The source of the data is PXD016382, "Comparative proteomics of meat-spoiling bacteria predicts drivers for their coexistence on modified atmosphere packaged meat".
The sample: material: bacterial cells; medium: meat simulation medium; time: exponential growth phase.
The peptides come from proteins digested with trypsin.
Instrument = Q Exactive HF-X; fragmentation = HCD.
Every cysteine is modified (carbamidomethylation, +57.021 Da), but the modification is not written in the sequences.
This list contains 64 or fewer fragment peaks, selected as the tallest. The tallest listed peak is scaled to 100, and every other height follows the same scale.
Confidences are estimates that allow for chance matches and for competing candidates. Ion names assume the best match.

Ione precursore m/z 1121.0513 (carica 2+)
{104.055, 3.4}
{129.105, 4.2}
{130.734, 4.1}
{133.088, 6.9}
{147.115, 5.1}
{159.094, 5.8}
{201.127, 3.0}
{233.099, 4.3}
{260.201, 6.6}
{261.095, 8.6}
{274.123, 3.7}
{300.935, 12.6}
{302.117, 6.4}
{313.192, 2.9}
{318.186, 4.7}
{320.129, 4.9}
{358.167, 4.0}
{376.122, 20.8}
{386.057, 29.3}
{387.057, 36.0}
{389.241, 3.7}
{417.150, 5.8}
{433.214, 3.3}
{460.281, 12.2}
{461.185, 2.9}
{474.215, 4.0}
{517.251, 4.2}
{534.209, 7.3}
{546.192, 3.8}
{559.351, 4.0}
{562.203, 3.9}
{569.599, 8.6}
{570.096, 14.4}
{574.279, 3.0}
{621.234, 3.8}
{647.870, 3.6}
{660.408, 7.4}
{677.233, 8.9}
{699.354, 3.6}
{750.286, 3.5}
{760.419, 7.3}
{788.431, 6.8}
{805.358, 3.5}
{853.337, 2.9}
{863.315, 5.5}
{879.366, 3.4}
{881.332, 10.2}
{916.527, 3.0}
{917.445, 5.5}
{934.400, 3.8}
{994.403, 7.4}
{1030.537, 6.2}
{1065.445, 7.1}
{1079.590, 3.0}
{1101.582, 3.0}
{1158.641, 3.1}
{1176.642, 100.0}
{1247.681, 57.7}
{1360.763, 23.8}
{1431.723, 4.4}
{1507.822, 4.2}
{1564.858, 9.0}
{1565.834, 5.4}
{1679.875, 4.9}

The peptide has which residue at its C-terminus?
Residue: lysine (K).

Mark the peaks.
y1 +K at 147.115; y2 +L at 260.201; y3 +E at 389.241; y4 +A at 460.281; y5 +V at 559.351; y6 +T at 660.408; y8 +QQ at 916.527; y9 +Y at 1079.590; y10 +P at 1176.642; y11 +A at 1247.681; y12 +L at 1360.763; y13 +F at 1507.822; y14 +G at 1564.858; y15 +D at 1679.875; b2 +ME at 261.095; b3 +D at 376.122; b4 +W at 562.203; b5 +D at 677.233; b7 +GF at 881.332; b8 +L at 994.403; b9 +A at 1065.445; y1-H2O at 129.105; y10-H2O at 1158.641; b7-H2O at 863.315; a2 at 233.099; a4 at 534.209; int(TV) at 201.127; int(DW-CO) at 274.123; int(DW) at 302.117; int(GFL) at 318.186; int(DGF) at 320.129; int(DGFL) at 433.214; int(PYQQ) at 517.251; int(EDWD) at 546.192; Imm-M at 104.055; Imm-W at 159.094

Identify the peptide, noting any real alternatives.
MEDWDGFLAPYQQTVAELK - very high